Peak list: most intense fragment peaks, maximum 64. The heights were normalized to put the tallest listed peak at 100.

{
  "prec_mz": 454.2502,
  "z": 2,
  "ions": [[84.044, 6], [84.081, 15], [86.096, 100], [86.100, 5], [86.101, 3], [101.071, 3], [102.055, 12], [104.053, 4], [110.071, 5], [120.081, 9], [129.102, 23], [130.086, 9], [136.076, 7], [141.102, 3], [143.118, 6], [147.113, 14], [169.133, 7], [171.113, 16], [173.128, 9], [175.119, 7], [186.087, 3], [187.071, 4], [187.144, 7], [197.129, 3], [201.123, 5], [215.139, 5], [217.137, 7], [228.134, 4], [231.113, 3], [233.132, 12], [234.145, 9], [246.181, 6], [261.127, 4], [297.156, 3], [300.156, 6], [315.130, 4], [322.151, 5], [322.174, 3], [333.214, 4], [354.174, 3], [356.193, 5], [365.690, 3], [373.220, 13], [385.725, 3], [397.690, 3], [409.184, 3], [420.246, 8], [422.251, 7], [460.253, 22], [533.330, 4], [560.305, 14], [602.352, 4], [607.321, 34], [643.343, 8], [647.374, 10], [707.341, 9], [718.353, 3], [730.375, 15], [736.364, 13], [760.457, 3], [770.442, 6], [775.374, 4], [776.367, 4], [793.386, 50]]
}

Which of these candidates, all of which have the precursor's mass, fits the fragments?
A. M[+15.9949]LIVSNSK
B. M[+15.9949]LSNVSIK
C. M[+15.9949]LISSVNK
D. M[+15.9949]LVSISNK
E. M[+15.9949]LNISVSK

The answer is E, M[+15.9949]LNISVSK.

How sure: 0.99
Fragment matches: 84.081: Imm-K-NH3, 86.096: Imm-L/I, 104.053: Imm-M, 129.102: y1-H2O, 130.086: y1-NH3, 147.113: y1, 197.129: b2-CH4SO, 233.132: a2, 234.145: y2, 261.127: b2, 333.214: y3, 420.246: y4, 422.251: precursor-CH4SO 2+, 533.330: y5, 647.374: y6, 760.457: y7